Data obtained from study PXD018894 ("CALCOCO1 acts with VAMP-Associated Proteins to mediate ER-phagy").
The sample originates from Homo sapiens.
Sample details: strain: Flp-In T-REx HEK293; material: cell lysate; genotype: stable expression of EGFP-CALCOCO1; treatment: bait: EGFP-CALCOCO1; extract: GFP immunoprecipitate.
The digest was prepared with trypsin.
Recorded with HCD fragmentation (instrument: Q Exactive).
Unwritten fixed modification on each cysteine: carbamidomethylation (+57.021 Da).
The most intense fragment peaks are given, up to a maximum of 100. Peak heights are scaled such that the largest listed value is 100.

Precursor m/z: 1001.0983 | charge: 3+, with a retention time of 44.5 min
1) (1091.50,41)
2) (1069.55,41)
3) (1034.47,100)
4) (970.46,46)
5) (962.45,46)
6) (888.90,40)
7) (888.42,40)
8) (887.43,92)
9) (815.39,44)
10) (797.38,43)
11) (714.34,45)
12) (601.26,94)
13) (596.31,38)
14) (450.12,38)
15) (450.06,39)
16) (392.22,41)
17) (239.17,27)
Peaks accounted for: {"y4": 392.22, "y6 +GF": 596.31, "y9 +GFS": 887.43, "y10 +M(ox)": 1034.47, "b5": 601.26, "b6 +L": 714.34, "b7 +T": 815.39, "b8 +F": 962.45, "b9 +E": 1091.50, "b7-H2O": 797.38}
Peptide call: RAEEDLTFEEDDEM(ox)AAVM(ox)GFSGFGSTK (confidence 90%)
Modified residues: oxidation on M14 and oxidation on M18
Molecular formula: C126H189N31O50S2
Monoisotopic mass: 3000.2641 Da
Precursor mass error: +3.0 ppm
Explained intensity: 68%
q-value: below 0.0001
From protein: Zinc finger matrin-type protein 2 (ZMAT2, Q96NC0)
Taxon: Homo sapiens
Measured neutral mass: 3000.273 Da
Order not shown by the fragments: R1-D5, E10-V17, G19-S21, G22-F23, G24-K27